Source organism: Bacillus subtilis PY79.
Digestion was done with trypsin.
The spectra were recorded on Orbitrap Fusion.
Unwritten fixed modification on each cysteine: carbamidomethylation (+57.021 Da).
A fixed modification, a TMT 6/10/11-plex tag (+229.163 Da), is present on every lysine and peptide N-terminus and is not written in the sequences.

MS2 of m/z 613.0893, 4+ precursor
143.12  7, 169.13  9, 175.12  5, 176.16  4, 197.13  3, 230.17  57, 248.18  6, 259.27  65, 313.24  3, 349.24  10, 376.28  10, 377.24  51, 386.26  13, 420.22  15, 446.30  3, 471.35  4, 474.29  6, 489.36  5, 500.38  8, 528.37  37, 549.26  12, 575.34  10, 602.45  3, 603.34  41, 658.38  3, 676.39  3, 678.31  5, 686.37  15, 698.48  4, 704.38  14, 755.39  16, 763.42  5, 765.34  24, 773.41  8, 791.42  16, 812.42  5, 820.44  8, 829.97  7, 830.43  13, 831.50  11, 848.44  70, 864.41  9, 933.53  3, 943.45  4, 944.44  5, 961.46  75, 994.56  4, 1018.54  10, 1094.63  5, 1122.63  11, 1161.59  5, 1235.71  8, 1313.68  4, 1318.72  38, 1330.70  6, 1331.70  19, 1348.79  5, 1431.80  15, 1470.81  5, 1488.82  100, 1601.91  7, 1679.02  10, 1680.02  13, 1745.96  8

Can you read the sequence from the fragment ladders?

The neutral mass calculated from the precursor m/z 613.0893 and charge 4+ is 2448.328 Da.

From a start of water plus a proton (19.018), the y ions read from the C-terminal end:
y1 175.12: +156.10 = R
y? 420.22: +245.10 = tentatively M + N, order unknown
y? 549.26: +129.04 = E
y? 678.31: +129.05 = E
y? 765.34: +87.03 = S
y? 864.41: +99.07 = V
y? 961.46: +97.05 = P
y? 1318.72: +357.26 = K(+229.16)
y? 1431.80: +113.08 = L/I
y? 1488.82: +57.02 = G
y? 1601.91: +113.09 = L/I
y? 1745.96: +144.05 = tentatively G + S, order unknown
How far from the last y ion to MH+? 703.38 = residues left unassigned

b series, N-terminal end first, starting from the mass of a proton (1.007):
b1 377.24: +376.23 = F with the terminal +229.16
b2 474.29: +97.05 = P
b3 603.34: +129.05 = E
b4 704.38: +101.04 = T
b5 791.42: +87.04 = S
b6 848.44: +57.02 = G
b8 1018.54: +170.10 = tentatively A + V, or G + L/I, order unknown

Result: FPETSGLGLKPVSEE{245.10}R, incomplete where a mass is shown. L stands for leucine or isoleucine, which have the same mass.

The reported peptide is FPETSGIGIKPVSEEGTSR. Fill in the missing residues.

245.10 = GTS (calculated 245.101)
Peptide mass: 2448.327 Da (calculated).

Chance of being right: 0.99
Fragment matches: 169.13 int PV-CO, 175.12 y1, 197.13 int PV, 230.17 whole tag, 349.24 a1, 377.24 b1, 420.22 y4, 446.30 a2, 471.35 int IK, 474.29 b2, 528.37 int GIK, 549.26 y5, 575.34 a3, 603.34 b3, 676.39 a4, 678.31 y6, 686.37 b4-H2O, 704.38 b4, 763.42 a5, 765.34 y7, 773.41 b5-H2O, 791.42 b5, 820.44 a6, 829.97 y14++, 830.43 b6-H2O, 848.44 b6, 864.41 y8, 943.45 y9-H2O, 944.44 y9-NH3, 961.46 y9, 1018.54 b8, 1318.72 y10, 1431.80 y11, 1470.81 y12-H2O, 1488.82 y12, 1601.91 y13, 1745.96 y15